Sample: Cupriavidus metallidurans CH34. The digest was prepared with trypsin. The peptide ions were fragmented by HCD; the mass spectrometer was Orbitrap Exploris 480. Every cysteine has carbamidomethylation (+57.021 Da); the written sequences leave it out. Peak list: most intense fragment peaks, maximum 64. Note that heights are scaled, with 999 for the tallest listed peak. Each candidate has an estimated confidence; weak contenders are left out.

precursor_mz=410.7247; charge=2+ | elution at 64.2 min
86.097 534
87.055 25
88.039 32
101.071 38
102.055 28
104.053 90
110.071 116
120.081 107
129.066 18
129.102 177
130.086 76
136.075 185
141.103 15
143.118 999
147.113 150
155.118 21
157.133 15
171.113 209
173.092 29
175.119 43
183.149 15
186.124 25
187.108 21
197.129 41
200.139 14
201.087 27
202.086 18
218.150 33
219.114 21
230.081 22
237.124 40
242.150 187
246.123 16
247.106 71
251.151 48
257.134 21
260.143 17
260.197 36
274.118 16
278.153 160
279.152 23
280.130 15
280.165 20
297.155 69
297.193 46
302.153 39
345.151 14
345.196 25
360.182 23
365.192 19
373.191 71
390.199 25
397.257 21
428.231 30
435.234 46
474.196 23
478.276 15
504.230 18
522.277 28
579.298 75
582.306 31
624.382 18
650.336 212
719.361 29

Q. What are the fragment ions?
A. immonium L/I 86.097; AG-CO internal 101.071; immonium M 104.053; AG internal 129.066; y1-H2O 129.102; y1-NH3 130.086; a2 143.118; y1 147.113; b2 171.113; b3 242.150; y2-H2O 260.143; y2 278.153; GLM internal 302.153; AGLM internal 373.191; y4 522.277; y5 579.298; y6 650.336

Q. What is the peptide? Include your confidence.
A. GIAGLMMK
P(correct): 98%
Runners-up: n/a